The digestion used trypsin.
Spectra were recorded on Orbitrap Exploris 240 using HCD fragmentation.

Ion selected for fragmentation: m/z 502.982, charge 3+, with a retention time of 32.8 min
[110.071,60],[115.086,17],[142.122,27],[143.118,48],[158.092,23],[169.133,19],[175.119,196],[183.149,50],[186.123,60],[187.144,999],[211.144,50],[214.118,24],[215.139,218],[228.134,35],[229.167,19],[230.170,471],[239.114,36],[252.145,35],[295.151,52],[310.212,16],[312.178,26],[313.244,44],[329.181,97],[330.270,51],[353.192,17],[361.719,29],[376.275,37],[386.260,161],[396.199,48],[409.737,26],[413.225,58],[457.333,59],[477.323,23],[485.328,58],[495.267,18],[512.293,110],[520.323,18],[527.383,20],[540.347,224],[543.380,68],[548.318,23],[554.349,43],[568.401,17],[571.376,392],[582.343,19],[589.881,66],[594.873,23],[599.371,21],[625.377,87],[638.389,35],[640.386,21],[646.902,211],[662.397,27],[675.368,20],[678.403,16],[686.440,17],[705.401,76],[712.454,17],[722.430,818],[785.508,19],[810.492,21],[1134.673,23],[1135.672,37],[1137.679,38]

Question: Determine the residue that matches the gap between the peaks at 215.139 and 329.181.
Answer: The two peaks differ by 114.042; this matches asparagine (N), residue mass 114.043.

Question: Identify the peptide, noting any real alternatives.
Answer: TLNVK[+229.1629]PLVTHR
ID confidence: 99%

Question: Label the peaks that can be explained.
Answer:
175.119,y(1)+
312.178,y(2)+
413.225,y(3)+
512.293,y(4)+
625.377,y(5)+
722.430,y(6)+
361.719,y(6)++
540.347,y(7)++
589.881,y(8)++
646.902,y(9)++
215.139,b(2)+
329.181,b(3)+
785.508,b(5)+
158.092,y(1)-NH3+
295.151,y(2)-NH3+
396.199,y(3)-NH3+
495.267,y(4)-NH3+
705.401,y(6)-NH3+
638.389,y(9)-NH3++
187.144,a(2)+
183.149,PL-CO internal
186.123,NV-CO internal
211.144,PL internal
214.118,NV internal
228.134,LN internal
239.114,TH internal
310.212,PLV internal
457.333,VK[+229.1629] internal
548.318,PLVTH internal
568.401,K[+229.1629]PL internal
571.376,NVK[+229.1629] internal
110.071,immonium H
230.170,intact tag

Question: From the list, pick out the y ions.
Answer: y1, y2, y3, y4, y5, y6, y7, y8 and y9.

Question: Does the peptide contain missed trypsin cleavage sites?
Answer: None present.

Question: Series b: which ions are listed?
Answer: b2, b3 and b5.

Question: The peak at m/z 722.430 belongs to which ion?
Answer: What appears at m/z 722.430 is y(6)+, namely the last 6 residues (PLVTHR), charge 1+.